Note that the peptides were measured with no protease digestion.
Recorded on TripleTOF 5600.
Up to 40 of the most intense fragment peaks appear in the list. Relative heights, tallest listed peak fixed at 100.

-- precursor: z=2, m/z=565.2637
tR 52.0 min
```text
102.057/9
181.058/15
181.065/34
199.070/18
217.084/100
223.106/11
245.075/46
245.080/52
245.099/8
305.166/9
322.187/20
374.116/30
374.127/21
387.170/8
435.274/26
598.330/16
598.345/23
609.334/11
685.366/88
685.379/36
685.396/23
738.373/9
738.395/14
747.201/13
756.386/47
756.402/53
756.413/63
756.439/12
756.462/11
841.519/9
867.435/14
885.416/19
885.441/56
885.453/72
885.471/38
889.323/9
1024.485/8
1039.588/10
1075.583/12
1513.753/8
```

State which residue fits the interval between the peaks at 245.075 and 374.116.
The match is glutamate (E): gap 129.041, residue mass 129.043.

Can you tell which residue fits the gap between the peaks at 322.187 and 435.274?
The gap comes to 113.087. The residue that fits is leucine or isoleucine (L/I), residue mass 113.084.

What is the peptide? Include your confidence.
DEEASYLRF
Confidence in the match: 99%
Lower-ranked matches: none in contention

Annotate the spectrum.
217.08 a2 | 685.37 y5 | 885.44 y7 | 756.40 y6 | 245.08 b2 | 374.12 b3 | 435.27 y3 | 322.19 y2 | 598.33 y4 | 738.40 y6-H2O | 867.44 y7-H2O | 305.17 y2-NH3

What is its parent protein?
Mitochondrial fission regulator 2 (MTFR2, Q6P444), residues 85 to 93.

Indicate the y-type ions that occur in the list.
y2, y3, y4, y5, y6 and y7.

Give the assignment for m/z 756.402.
It is y6 at m/z 756.402: the last 6 residues (ASYLRF), charge 1+.

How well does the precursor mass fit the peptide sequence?
Since the calculated m/z is 565.2617, the error works out to +3.6 ppm.